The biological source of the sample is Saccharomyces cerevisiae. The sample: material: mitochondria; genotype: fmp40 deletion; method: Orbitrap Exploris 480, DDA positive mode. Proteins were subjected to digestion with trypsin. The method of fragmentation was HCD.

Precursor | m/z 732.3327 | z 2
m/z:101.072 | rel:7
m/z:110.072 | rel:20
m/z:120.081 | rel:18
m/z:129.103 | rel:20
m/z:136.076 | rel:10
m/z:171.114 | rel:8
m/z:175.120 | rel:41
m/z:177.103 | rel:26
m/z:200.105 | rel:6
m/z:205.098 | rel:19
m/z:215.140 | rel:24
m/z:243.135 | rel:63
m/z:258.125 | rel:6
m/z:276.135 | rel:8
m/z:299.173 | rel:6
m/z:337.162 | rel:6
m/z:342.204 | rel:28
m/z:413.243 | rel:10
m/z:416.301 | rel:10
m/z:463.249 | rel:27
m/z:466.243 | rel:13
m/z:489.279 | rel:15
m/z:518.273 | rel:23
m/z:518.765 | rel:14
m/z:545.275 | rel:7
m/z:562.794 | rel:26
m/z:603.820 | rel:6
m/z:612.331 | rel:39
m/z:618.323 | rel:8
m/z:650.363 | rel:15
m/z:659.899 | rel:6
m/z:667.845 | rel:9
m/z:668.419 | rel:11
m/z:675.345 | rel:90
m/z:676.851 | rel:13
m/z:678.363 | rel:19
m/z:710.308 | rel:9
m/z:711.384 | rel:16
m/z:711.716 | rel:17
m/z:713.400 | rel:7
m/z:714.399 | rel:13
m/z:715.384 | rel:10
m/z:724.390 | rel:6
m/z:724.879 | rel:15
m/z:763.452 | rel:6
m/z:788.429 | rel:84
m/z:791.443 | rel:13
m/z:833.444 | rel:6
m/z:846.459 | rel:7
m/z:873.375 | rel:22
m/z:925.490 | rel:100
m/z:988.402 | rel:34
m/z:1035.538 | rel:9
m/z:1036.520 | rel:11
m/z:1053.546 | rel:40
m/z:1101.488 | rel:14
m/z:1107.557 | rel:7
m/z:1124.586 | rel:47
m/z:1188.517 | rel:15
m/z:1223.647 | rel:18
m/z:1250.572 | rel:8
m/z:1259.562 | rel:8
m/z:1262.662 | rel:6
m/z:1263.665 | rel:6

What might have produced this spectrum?
GFASLDYEDAGYR
Chance of being right: 99%

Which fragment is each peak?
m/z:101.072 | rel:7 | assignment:n/a
m/z:110.072 | rel:20 | assignment:n/a
m/z:120.081 | rel:18 | assignment:immonium F
m/z:129.103 | rel:20 | assignment:n/a
m/z:136.076 | rel:10 | assignment:immonium Y
m/z:171.114 | rel:8 | assignment:n/a
m/z:175.120 | rel:41 | assignment:y1
m/z:177.103 | rel:26 | assignment:a2
m/z:200.105 | rel:6 | assignment:n/a
m/z:205.098 | rel:19 | assignment:b2
m/z:215.140 | rel:24 | assignment:n/a
m/z:243.135 | rel:63 | assignment:n/a
m/z:258.125 | rel:6 | assignment:b3-H2O
m/z:276.135 | rel:8 | assignment:b3
m/z:299.173 | rel:6 | assignment:n/a
m/z:337.162 | rel:6 | assignment:n/a
m/z:342.204 | rel:28 | assignment:n/a
m/z:413.243 | rel:10 | assignment:n/a
m/z:416.301 | rel:10 | assignment:n/a
m/z:463.249 | rel:27 | assignment:n/a
m/z:466.243 | rel:13 | assignment:y4
m/z:489.279 | rel:15 | assignment:n/a
m/z:518.273 | rel:23 | assignment:n/a
m/z:518.765 | rel:14 | assignment:n/a
m/z:545.275 | rel:7 | assignment:n/a
m/z:562.794 | rel:26 | assignment:n/a
m/z:603.820 | rel:6 | assignment:n/a
m/z:612.331 | rel:39 | assignment:n/a
m/z:618.323 | rel:8 | assignment:n/a
m/z:650.363 | rel:15 | assignment:n/a
m/z:659.899 | rel:6 | assignment:n/a
m/z:667.845 | rel:9 | assignment:n/a
m/z:668.419 | rel:11 | assignment:n/a
m/z:675.345 | rel:90 | assignment:n/a
m/z:676.851 | rel:13 | assignment:n/a
m/z:678.363 | rel:19 | assignment:n/a
m/z:710.308 | rel:9 | assignment:y6
m/z:711.384 | rel:16 | assignment:n/a
m/z:711.716 | rel:17 | assignment:n/a
m/z:713.400 | rel:7 | assignment:n/a
m/z:714.399 | rel:13 | assignment:n/a
m/z:715.384 | rel:10 | assignment:n/a
m/z:724.390 | rel:6 | assignment:n/a
m/z:724.879 | rel:15 | assignment:n/a
m/z:763.452 | rel:6 | assignment:n/a
m/z:788.429 | rel:84 | assignment:n/a
m/z:791.443 | rel:13 | assignment:n/a
m/z:833.444 | rel:6 | assignment:n/a
m/z:846.459 | rel:7 | assignment:n/a
m/z:873.375 | rel:22 | assignment:y7
m/z:925.490 | rel:100 | assignment:n/a
m/z:988.402 | rel:34 | assignment:y8
m/z:1035.538 | rel:9 | assignment:n/a
m/z:1036.520 | rel:11 | assignment:n/a
m/z:1053.546 | rel:40 | assignment:n/a
m/z:1101.488 | rel:14 | assignment:y9
m/z:1107.557 | rel:7 | assignment:n/a
m/z:1124.586 | rel:47 | assignment:n/a
m/z:1188.517 | rel:15 | assignment:y10
m/z:1223.647 | rel:18 | assignment:n/a
m/z:1250.572 | rel:8 | assignment:n/a
m/z:1259.562 | rel:8 | assignment:y11
m/z:1262.662 | rel:6 | assignment:n/a
m/z:1263.665 | rel:6 | assignment:n/a

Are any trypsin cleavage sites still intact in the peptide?
Zero missed sites.

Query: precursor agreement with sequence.
Taking 732.3255 as the calculated m/z, the error equals +9.8 ppm.

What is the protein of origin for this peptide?
Translation factor GUF1, mitochondrial (GUF1, P46943), residues 515 to 527.